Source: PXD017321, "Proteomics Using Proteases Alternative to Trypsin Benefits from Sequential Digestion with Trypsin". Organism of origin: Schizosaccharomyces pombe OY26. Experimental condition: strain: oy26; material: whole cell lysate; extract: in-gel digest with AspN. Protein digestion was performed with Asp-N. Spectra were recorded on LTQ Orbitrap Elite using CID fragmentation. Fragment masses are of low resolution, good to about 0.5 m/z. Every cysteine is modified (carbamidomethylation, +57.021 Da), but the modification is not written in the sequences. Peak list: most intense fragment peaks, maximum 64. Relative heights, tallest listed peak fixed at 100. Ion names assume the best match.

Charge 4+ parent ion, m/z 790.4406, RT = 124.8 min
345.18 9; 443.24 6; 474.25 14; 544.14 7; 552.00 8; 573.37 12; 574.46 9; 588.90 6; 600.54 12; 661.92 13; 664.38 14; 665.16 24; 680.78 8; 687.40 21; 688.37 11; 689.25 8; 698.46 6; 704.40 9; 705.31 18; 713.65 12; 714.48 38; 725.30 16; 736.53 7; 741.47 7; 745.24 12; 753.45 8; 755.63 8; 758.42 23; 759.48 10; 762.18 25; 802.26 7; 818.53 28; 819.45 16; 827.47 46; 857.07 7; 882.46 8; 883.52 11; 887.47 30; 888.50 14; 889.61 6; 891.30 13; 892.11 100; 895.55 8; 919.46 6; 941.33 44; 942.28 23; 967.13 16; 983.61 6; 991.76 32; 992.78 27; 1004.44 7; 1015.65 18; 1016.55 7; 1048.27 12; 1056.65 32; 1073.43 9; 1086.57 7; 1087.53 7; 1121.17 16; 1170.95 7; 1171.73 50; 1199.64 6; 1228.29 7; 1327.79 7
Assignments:
345.18  y3 +GLR
474.25  y4 +E
573.37  y5 +V
687.40  y6 +N
758.42  y7 +A
887.47  y8 +E
1015.65  y9 +K
1086.57  y10 +A
1199.64  y11 +L
600.54  y11++
1327.79  y12 +K
664.38  y12++
827.47  y15++ +LLV
552.00  y15+++
941.33  y17++ +VE
991.76  y18++ +T
705.31  b6
919.46  b8 +IT
759.48  y7 M+1
888.50  y8 M+1
1016.55  y9 M+1
Sequence: DFSKNLITEETVELLVKLAKEANVEGLR
Estimated probability: 0.99
Chemical formula: C140H236N36O46
Calculated mass: 3157.7234 Da
Precursor mass error: +3.1 ppm
Backbone bonds with an ion: 15 of 27
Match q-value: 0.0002
Protein match: Glucose-6-phosphate isomerase (pgi1, P78917)
Taxon: Schizosaccharomyces pombe